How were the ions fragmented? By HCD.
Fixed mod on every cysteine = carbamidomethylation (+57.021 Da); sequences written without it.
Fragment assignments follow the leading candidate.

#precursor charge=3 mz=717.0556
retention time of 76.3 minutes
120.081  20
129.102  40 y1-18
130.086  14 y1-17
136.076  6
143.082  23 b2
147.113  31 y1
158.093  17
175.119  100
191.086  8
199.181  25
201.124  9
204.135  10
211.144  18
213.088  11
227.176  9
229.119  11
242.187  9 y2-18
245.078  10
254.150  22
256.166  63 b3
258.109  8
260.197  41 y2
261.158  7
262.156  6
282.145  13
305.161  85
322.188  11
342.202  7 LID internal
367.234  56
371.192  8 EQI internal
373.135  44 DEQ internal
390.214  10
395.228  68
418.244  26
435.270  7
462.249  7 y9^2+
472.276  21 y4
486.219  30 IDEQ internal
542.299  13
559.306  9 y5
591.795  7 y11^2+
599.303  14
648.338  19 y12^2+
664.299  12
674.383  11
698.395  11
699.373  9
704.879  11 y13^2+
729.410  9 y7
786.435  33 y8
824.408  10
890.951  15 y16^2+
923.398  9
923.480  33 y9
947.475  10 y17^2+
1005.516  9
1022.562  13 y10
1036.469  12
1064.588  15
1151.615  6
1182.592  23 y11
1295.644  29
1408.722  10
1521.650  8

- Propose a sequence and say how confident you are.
  1. AALIDEQILCVHGGLSPDIK - 90%

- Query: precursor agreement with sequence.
  We calculate m/z 717.0489, so the error is +9.3 ppm.

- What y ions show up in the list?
  y1, y2, y4, y5, y7, y8, y9, y10, y11, y12, y13, y16 and y17.